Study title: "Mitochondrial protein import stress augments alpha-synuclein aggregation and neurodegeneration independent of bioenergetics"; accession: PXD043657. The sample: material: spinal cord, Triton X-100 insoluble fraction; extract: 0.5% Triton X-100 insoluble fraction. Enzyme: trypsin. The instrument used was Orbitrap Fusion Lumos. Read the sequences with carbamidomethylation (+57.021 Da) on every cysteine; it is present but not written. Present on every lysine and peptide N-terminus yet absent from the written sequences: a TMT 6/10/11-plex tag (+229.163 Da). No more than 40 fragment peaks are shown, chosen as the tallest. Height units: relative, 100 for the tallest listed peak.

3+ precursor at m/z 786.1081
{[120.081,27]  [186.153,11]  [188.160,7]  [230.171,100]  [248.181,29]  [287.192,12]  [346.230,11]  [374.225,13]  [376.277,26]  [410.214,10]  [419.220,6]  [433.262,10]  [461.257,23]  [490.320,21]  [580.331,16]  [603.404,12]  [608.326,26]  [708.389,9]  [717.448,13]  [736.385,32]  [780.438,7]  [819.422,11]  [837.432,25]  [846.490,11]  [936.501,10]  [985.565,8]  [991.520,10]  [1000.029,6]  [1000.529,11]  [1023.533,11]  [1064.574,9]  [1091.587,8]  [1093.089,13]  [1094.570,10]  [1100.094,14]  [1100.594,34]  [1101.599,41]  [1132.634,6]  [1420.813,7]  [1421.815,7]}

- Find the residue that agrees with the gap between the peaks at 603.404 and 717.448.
  Spacing 114.044 -> asparagine (N), residue mass 114.043.

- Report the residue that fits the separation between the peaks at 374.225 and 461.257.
  For a gap of 87.032, the match is serine (S), with residue mass 87.032.

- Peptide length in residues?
  17 amino acid residues.

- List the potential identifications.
  GSSFQTVSALFRENLNK
Conf.: very high, 99%

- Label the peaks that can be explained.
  [(376.277, "y(1)+"), (490.320, "y(2)+"), (603.404, "y(3)+"), (717.448, "y(4)+"), (846.490, "y(5)+"), (1420.813, "y(10)+"), (287.192, "b(1)+"), (374.225, "b(2)+"), (461.257, "b(3)+"), (608.326, "b(4)+"), (736.385, "b(5)+"), (837.432, "b(6)+"), (936.501, "b(7)+"), (1023.533, "b(8)+"), (1094.570, "b(9)+"), (985.565, "y(6)-NH3+"), (1132.634, "y(7)-NH3+"), (819.422, "b(6)-H2O+"), (346.230, "a(2)+"), (433.262, "a(3)+"), (580.331, "a(4)+"), (708.389, "a(5)+"), (780.438, "p-NH3+++"), (120.081, "F immonium"), (230.171, "cleaved tag"), (1421.815, "y(10)+ iso1")]

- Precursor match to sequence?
  The calculated m/z equals 786.1057; accordingly, the error equals +3.1 ppm.